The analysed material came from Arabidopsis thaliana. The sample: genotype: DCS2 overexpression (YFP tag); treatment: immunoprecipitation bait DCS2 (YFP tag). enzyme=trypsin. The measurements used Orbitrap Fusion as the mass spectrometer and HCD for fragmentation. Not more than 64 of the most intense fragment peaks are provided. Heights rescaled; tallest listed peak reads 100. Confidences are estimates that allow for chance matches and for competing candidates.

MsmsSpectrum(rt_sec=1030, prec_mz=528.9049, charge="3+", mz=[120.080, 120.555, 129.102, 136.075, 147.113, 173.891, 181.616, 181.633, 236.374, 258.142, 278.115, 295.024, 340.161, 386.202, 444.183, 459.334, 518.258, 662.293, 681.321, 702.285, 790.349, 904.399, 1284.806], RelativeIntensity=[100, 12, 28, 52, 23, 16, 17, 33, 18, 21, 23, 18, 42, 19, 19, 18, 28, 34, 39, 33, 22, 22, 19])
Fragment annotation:
imm F: 120.080
y1-18: 129.102
imm Y: 136.075
y1: 147.113
y2-17: 258.142
int NY: 278.115
y3-18: 386.202
b7-17(2+): 444.183
y4: 518.258
b5: 662.293
y5: 681.321
b6: 790.349
b7: 904.399
Potential peptides:
  FDRENQNYNEQK - fairly high, 90%
Modified residues: none | Monoisotopic mass: 1583.6964 Da | Mass error: -2.3 ppm | Explained intensity: 66% | Cleavages seen: 5 of 11 | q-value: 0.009 | Measured neutral mass: 1583.693 Da | Residues whose order the peaks leave open: F1-N5, N9-Q11